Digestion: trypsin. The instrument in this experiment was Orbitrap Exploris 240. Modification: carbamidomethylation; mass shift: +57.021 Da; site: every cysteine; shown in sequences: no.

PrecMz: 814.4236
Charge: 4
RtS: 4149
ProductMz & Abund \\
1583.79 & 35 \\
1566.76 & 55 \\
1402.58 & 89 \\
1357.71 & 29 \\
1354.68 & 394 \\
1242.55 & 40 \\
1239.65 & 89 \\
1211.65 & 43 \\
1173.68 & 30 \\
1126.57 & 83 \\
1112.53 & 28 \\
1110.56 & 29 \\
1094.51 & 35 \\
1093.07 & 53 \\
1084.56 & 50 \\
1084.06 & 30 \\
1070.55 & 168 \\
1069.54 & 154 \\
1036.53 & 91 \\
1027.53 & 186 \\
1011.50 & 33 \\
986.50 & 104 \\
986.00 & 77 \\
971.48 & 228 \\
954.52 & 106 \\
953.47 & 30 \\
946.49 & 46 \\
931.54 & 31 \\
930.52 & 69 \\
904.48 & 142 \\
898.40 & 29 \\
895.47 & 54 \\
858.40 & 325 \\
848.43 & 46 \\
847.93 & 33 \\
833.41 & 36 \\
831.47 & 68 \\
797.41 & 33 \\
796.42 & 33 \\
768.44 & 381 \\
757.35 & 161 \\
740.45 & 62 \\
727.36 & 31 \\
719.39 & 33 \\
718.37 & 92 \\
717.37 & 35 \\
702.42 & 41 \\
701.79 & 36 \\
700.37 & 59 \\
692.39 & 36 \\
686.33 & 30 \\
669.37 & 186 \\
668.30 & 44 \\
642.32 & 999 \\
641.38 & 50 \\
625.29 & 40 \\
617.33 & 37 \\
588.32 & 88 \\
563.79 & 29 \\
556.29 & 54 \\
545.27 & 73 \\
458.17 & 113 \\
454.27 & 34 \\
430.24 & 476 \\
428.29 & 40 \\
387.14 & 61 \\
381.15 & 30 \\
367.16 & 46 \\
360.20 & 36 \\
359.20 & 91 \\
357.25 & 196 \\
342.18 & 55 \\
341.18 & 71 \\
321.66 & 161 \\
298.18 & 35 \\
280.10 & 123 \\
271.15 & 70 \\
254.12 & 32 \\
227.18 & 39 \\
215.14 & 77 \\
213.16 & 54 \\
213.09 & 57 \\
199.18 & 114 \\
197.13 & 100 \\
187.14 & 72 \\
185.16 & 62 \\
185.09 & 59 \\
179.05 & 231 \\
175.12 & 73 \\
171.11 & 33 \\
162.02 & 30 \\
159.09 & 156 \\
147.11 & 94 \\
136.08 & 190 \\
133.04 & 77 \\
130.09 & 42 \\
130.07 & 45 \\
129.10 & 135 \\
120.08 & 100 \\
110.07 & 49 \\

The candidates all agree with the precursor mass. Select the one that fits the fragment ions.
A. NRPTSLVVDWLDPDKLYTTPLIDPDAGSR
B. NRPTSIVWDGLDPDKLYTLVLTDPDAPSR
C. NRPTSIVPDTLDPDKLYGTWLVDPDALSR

B.

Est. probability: 0.99
Peaks accounted for: 136.08: Imm-Y, 159.09: Imm-W, 171.11: internal-GL, 175.12: y1, 185.09: internal-PS, 185.16: internal-IV-CO, 187.14: internal-TL-CO, 197.13: internal-TL-H2O, 213.09: internal-DP, 213.16: internal-IV, 215.14: internal-TL, 254.12: b2-NH3, 271.15: b2, 321.66: y6²⁺, 342.18: y3-NH3, 359.20: y3, 430.24: y4, 454.27: internal-PDKL, 545.27: y5, 556.29: b5, 563.79: b10²⁺, 617.33: internal-PDKLY, 625.29: y6-NH3, 642.32: y6, 669.37: b6, 717.37: b13-H2O²⁺, 740.45: a7, 757.35: y7, 768.44: b7, 847.93: b15²⁺, 848.43: b15²⁺ isotope, 858.40: y8, 895.47: b16-H2O²⁺, 904.48: b16²⁺, 953.47: y9-H2O, 954.52: b8, 971.48: y9, 986.00: b17²⁺, 986.50: b17²⁺ isotope, 1027.53: b28³⁺, 1036.53: b18²⁺, 1069.54: b9, 1070.55: y10, 1084.06: b19-H2O²⁺, 1084.56: b19-NH3²⁺, 1093.07: b19²⁺, 1126.57: b10, 1211.65: a11, 1239.65: b11, 1354.68: b12, 1566.76: b14